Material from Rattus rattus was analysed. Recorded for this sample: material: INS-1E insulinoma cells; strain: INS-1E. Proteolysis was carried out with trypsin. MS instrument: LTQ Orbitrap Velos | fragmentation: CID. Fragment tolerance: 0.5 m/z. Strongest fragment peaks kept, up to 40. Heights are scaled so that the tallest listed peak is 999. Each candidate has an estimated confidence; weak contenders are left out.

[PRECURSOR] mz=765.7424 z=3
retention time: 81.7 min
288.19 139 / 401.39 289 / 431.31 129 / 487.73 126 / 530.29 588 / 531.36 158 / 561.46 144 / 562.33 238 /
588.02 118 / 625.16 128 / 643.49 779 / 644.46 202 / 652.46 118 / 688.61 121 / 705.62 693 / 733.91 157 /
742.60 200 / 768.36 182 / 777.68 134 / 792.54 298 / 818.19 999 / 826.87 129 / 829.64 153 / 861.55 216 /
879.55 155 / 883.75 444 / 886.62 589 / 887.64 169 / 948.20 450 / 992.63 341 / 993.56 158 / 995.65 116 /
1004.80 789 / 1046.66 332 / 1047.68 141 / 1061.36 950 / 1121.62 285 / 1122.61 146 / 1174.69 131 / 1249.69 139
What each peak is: 818.19 b13-H2O++; 1061.36 b17++; 1004.80 b16++; 643.49 y5; 705.62 b10++; 886.62 y8; 530.29 y4; 948.20 b15++; 883.75 b14++; 992.63 b7; 1046.66 y9; 792.54 b5; 401.39 y3; 1121.62 b8; 562.33 b3; 861.55 b6-H2O; 644.46 y5 M+1; 742.60 y6; 768.36 b12-H2O++; 887.64 y8 M+1; 993.56 b7 M+1; 531.36 y4 M+1; 733.91 b11++; 879.55 b6; 829.64 y7; 1122.61 b8 M+1; 561.46 b8++; 1047.68 y9 M+1; 1249.69 b9; 288.19 y2; 777.68 b12++; 1174.69 y10; 826.87 b13++; 588.02 y10++; 652.46 y11++; 995.65 b16-H2O++
Candidates:
1. [+304.2054]-ASVTESLEQC[+57.0215]GSVLELLR, 99%
Mods: an iTRAQ 8-plex tag on the N-terminus and carbamidomethylation on C10; Calculated monoisotopic mass: 2294.2095 Da; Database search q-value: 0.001; Source protein: Nesprin-2 (Syne2, A0A8I5ZNW6); Location: 1526-1543; Neutral mass: 2294.205 Da; Order not fixed by the main ion series: A1-V3, T4-E5